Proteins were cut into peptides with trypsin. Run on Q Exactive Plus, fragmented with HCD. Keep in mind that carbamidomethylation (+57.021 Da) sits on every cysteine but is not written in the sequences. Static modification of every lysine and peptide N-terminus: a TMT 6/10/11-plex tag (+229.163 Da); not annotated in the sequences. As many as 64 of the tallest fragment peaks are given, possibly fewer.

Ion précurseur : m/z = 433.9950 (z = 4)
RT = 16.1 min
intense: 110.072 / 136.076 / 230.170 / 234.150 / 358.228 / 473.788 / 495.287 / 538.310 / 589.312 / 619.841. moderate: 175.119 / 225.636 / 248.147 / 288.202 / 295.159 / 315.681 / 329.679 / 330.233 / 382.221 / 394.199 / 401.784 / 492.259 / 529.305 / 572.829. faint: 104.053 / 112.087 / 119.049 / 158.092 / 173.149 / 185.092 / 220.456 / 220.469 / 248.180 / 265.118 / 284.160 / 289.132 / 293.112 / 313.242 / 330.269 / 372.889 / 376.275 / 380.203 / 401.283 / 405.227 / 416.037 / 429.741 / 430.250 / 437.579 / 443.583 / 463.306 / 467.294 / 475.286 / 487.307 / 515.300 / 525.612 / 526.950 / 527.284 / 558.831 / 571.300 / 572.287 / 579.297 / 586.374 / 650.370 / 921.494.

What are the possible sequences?
QHYEKPSVMR
Certainty: firm

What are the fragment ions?
136.076 imm Y, 230.170 cleaved tag, 495.287 b2, 589.312 y5, 538.310 y7^2, 358.228 b1, 473.788 y6^2, 110.072 imm H, 619.841 y8^2, 248.147 b2^2, 394.199 b4^2, 175.119 y1, 382.221 b5^3, 492.259 y4, 329.679 b3^2, 295.159 y5^2, 330.233 a1, 529.305 y7-H2O^2, 572.829 b5^2, 467.294 a2, 487.307 internal EK, 265.118 internal YE-CO, 405.227 y3, 158.092 y1-NH3, 289.132 y2-NH3, 443.583 b7^3, 293.112 internal YE, 429.741 precursor-NH3^4, 650.370 internal YEK, 572.287 y5-NH3, 185.092 internal PS, 571.300 y5-H2O, 112.087 imm R-NH3, 284.160 internal PSV, 104.053 imm M

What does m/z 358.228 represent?
At m/z 358.228: b1, corresponding to the first residue (Q), charge 1+.

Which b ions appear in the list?
b1, b2, b3, b4, b5 and b7.